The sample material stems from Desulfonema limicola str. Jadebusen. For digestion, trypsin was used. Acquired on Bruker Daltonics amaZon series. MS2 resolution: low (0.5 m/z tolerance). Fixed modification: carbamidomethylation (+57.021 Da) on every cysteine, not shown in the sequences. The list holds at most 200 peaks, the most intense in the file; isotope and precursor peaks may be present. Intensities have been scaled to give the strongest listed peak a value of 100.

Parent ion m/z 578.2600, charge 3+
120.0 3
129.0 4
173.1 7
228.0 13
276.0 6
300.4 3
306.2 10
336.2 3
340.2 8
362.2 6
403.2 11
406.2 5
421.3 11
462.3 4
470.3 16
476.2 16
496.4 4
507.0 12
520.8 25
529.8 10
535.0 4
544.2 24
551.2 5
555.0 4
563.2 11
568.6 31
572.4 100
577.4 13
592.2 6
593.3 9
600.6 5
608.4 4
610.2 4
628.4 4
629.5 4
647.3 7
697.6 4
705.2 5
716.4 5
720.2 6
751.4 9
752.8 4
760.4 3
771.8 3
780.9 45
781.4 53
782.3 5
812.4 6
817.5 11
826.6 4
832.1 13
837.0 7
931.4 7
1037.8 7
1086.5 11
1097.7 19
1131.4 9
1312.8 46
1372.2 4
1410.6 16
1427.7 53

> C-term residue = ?
Arginine, i.e. R.

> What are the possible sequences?
ATMDEVFKDFQDMR (0.98)

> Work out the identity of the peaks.
120.0: immonium F, 173.1: b2, 306.2: y2, 403.2: y3-H2O, 406.2: y6²⁺, 421.3: y3, 470.3: y7²⁺, 535.0: y8-H2O²⁺, 544.2: y8²⁺, 572.4: p-H2O³⁺, 647.3: b6, 780.9: y12²⁺, 1086.5: y8, 1312.8: b11, 1410.6: b12-NH3, 1427.7: b12

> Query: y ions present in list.
y2, y3, y6, y7, y8 and y12.

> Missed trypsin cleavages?
1 found, after K8.

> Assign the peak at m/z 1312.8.
m/z 1312.8 is assigned as b11, that is, the first 11 residues (ATMDEVFKDFQ), charge 1+.

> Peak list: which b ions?
b2, b6, b11 and b12.